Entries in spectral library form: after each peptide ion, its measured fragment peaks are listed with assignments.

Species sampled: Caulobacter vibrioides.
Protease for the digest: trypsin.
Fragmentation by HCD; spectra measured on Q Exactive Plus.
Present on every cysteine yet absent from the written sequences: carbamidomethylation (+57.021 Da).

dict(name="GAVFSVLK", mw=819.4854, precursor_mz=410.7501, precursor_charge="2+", peaks={62.704: 5, 66.988: 7, 66.993: 64, 66.997: 15, 67.000: 19, 67.003: 19, 67.006: 8, 70.066: 6, 72.082: (100, "imm(V)"), 86.097: (21, "imm(L/I)"), 101.071: (29, "a2"), 120.081: (16, "imm(F)"), 129.066: (9, "b2"), 129.102: (6, "y1-H2O"), 147.113: (5, "y1"), 219.149: 8, 228.134: (6, "b3"), 260.197: (5, "y2"), 316.166: (17, "internal VFS-H2O"), 334.177: (8, "internal VFS"), 446.297: (15, "y4"), 593.365: (24, "y5"), 692.435: (9, "y6")})
Assignment confidence: very strong

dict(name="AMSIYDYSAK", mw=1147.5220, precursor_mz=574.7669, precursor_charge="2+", peaks={84.045: 6, 84.081: (40, "imm(K-NH3)"), 86.097: (76, "imm(L/I)"), 101.071: 7, 102.055: 6, 104.053: (17, "imm(M)"), 110.071: 17, 120.081: 22, 127.087: 100, 129.102: (52, "y1-H2O"), 136.076: (34, "imm(Y)"), 147.113: (19, "y1"), 155.118: 5, 159.112: 6, 173.129: 41, 175.090: (74, "a2"), 175.118: 9, 185.165: 8, 201.124: (15, "y2-NH3"), 203.085: (35, "b2"), 218.150: (5, "y2"), 272.105: (19, "b3-H2O"), 279.095: (7, "internal YD"), 290.117: (9, "b3"), 305.181: (9, "y3"), 419.158: 6, 468.244: (20, "y4"), 583.275: (6, "y5"), 746.334: (33, "y6"), 859.404: 6, 935.417: 9, 946.439: 29})
Assignment confidence: very strong

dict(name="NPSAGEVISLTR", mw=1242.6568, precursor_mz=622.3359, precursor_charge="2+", peaks={86.097: (100, "imm(L/I)"), 110.072: 32, 136.076: 17, 157.134: 63, 175.119: (30, "y1"), 184.108: (20, "a2"), 185.092: (19, "internal PS"), 185.128: 43, 187.071: (17, "internal GE"), 189.123: 29, 195.076: (28, "b2-NH3"), 212.103: (43, "b2"), 217.137: 20, 219.131: 36, 223.155: 21, 245.131: 19, 246.136: 20, 247.127: 44, 264.098: 15, 265.080: 16, 281.124: (25, "b3-H2O"), 282.108: (19, "b3-NH3"), 300.156: 31, 319.170: 16, 334.150: 14, 433.194: 47, 434.197: 78, 476.284: (34, "y4"), 519.286: 21, 565.312: (27, "y11++"), 589.366: (38, "y5"), 605.310: 15, 688.434: (45, "y6"), 801.453: 14, 829.430: 55, 874.500: (81, "y8"), 930.476: 15, 945.534: (67, "y9"), 1032.570: (53, "y10"), 1059.520: 15})
Assignment confidence: very strong

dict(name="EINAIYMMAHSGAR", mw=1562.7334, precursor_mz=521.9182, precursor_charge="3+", peaks={86.097: (100, "imm(L/I)"), 87.056: (13, "imm(N)"), 91.058: 13, 129.066: (12, "internal GA"), 136.076: (24, "imm(Y)"), 149.045: 7, 158.092: (13, "y1-NH3"), 167.055: 35, 168.056: 11, 169.052: 12, 175.118: (11, "y1"), 186.087: (20, "internal NA"), 197.128: 26, 199.180: 28, 215.139: (41, "a2"), 219.113: 11, 225.122: (8, "b2-H2O"), 249.160: 8, 264.137: (8, "y5++"), 267.117: (11, "internal YM-CO"), 295.112: (7, "internal YM"), 299.061: 45, 299.171: (11, "internal INA"), 301.059: 60, 339.166: (23, "b3-H2O"), 346.973: 16, 361.027: 8, 365.175: (8, "y7++"), 390.210: (10, "y4"), 417.034: 11, 430.698: (8, "y8++"), 473.283: 9, 512.229: (13, "y9++"), 527.269: (12, "y5"), 586.368: 10, 598.304: (19, "y6"), 729.345: (25, "y7"), 816.418: 26, 860.383: (16, "y8"), 1023.445: (15, "y9")})
Assignment confidence: very strong